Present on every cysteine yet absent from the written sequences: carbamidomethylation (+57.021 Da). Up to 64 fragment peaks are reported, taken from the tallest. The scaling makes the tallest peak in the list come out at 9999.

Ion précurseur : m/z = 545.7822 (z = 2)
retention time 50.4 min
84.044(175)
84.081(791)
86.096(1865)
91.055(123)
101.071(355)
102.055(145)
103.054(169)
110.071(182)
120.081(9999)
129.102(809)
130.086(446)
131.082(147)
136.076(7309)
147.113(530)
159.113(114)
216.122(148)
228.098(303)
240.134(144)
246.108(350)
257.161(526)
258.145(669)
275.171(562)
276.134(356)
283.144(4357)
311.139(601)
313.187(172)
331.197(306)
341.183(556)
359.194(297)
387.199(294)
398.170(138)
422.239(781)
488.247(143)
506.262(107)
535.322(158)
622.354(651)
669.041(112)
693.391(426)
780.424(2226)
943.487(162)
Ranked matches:
1) FYSASLFQK | 0.99
Modified residues: none
Molecular formula: C53H75N11O14
Calculated mass: 1089.5495 Da
Stretches of unproven order: none
Marked peaks:
  84.044 Imm-Q-NH3
  84.081 Imm-K-NH3
  86.096 Imm-L/I
  101.071 Imm-Q
  120.081 Imm-F
  129.102 y1-H2O
  130.086 y1-NH3
  136.076 Imm-Y
  147.113 y1
  228.098 SAS-H2O internal
  246.108 SAS internal
  257.161 y2-H2O
  258.145 y2-NH3
  275.171 y2
  276.134 FQ internal
  283.144 a2
  311.139 b2
  359.194 SASL internal
  398.170 b3
  422.239 y3
  535.322 y4
  622.354 y5
  693.391 y6
  780.424 y7
  943.487 y8

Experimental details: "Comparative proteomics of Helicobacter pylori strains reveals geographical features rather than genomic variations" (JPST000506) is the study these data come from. Conditions of this sample: organism: Helicobacter pylori. The protease here was trypsin.